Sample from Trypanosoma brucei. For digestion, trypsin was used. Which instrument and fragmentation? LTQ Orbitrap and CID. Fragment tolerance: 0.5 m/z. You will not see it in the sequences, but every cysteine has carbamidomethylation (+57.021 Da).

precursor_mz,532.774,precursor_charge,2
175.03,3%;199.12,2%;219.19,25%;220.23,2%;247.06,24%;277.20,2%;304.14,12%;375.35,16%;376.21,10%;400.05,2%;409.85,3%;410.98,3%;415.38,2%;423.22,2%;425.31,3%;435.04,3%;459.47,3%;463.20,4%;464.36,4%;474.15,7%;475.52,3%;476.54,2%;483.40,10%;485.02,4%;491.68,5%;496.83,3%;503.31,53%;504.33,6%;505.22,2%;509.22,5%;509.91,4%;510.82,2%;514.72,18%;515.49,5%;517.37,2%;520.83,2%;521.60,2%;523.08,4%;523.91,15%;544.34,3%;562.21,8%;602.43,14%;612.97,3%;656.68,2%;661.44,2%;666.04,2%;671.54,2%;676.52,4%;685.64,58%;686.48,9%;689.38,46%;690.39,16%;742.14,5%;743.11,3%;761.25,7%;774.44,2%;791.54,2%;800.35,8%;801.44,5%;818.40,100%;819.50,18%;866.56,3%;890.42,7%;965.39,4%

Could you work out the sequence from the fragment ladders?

Precursor m/z = 532.774, charge = 2+, neutral mass = 1063.533 Da.

The y series goes from the C-terminus, and its starting value is water plus a proton (19.018):
y1 175.03: +156.01 = R
y2 304.14: +129.11 = E
y3 375.35: +71.21 = A
y4 503.31: +127.96 = K/Q
y5 602.43: +99.12 = V
y6 689.38: +86.95 = S
y7 818.40: +129.02 = E
y8 965.39: +146.99 = F
Interval from the last y ion to the full peptide (MH+): 99.15 = V

Take a proton (1.007) as the start and read the b series from the N-terminus:
b2 247.06: +246.05 = a gap that fits D + M, or F + V, or M(+15.99) + V (order open)
b3 376.21: +129.15 = E
b4 463.20: +86.99 = S
b5 562.21: +99.01 = V
b6 690.39: +128.18 = K/Q
b7 761.25: +70.86 = A
b8 890.42: +129.17 = E
From the last b ion up to MH+ less water: 156.11 = R

Answer: the peptide is VFESVQAER, with calculated mass 1063.530 Da. These steps cannot tell K from Q.

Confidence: near certain, 99%
Annotation:
- 175.03: y1 +R
- 304.14: y2 +E
- 375.35: y3 +A
- 503.31: y4 +Q
- 602.43: y5 +V
- 689.38: y6 +S
- 818.40: y7 +E
- 409.85: y7^2
- 965.39: y8 +F
- 483.40: y8^2
- 247.06: b2 +VF
- 376.21: b3 +E
- 463.20: b4 +S
- 562.21: b5 +V
- 690.39: b6 +Q
- 761.25: b7 +A
- 890.42: b8 +E
- 800.35: y7-18
- 544.34: b5-18
- 219.19: a2
- 523.91: parent-18^2
- 504.33: y4+i
- 819.50: y7+i